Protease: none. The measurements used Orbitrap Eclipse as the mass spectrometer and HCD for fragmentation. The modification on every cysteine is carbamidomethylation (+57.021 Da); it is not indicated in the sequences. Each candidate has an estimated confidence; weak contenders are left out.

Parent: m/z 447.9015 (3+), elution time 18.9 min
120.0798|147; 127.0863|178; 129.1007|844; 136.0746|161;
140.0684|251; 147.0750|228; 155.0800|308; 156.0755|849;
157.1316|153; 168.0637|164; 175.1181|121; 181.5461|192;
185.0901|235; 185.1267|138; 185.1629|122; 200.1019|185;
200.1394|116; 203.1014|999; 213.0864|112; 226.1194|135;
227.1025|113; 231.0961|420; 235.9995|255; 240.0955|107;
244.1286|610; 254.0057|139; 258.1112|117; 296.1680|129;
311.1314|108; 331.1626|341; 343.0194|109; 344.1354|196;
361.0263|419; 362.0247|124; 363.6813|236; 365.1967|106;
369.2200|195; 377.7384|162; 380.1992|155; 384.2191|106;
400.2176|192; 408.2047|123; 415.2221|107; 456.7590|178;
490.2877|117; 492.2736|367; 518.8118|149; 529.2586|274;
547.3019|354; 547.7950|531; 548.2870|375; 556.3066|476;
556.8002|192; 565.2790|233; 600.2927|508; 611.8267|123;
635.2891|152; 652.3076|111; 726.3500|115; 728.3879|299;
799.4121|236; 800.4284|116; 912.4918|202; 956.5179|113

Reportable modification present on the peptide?
Negative.

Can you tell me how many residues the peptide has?
The peptide has 13 residues.

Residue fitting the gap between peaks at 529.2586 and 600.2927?
They sit 71.0341 apart, and that matches alanine (A) (residue mass 71.0371).

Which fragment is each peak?
203.1014: a2
156.0755: y1
547.7950: y11-NH3++
600.2927: y6
556.3066: y11++
231.0961: b2
492.2736: y10++
331.1626: a3
728.3879: y7
529.2586: y5
799.4121: y8
912.4918: y9
344.1354: y3
400.2176: y8++
200.1019: int QA
456.7590: y9++
157.1316: int AL-CO
185.1267: int AL
611.8267: y12-H2O++
200.1394: int AK
213.0864: b2-H2O

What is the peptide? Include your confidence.
TEQALAKAGKGMH, almost certain, 99%

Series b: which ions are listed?
b2.